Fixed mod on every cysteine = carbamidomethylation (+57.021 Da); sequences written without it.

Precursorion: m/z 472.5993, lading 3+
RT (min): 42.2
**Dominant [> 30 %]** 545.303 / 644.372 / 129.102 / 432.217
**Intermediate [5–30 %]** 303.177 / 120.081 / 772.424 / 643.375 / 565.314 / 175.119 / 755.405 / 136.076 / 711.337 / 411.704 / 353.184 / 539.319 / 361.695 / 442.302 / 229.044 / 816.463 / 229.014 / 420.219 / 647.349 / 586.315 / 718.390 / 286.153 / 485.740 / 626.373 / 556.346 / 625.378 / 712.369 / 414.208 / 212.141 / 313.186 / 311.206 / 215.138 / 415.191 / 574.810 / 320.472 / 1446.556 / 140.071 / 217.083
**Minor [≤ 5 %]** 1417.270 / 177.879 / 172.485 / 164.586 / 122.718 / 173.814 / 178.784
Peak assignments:
| m/z | ion |
|---|---|
| 175.119 | y1 |
| 212.141 | b2-18 |
| 217.083 | SE internal |
| 286.153 | y2-17 |
| 303.177 | y2 |
| 311.206 | b3-18 |
| 313.186 | b6-18(2+) |
| 414.208 | y3-18 |
| 415.191 | y3-17 |
| 432.217 | y3 |
| 442.302 | b4 |
| 539.319 | b5-17 |
| 545.303 | y4 |
| 556.346 | b5 |
| 643.375 | b6 |
| 644.372 | y5 |
| 772.424 | b7 |
Top candidate: KTVLNSEVLEQR
Confidence: very high
Mods: none | Theoretical neutral mass: 1414.7780 Da | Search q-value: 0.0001 | From protein: Shootin-1 (SHTN1, A0MZ66) | Protein positions: 186-197 | Species: Homo sapiens | Stretches of unproven order: K1-L4

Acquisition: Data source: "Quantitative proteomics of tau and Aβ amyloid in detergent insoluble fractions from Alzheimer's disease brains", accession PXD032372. The material is from Homo sapiens. The sample: material: frontal cortex; clinical group: Alzheimer's disease. The proteins had been digested by Lys-N. Run on Orbitrap Eclipse, fragmented with HCD.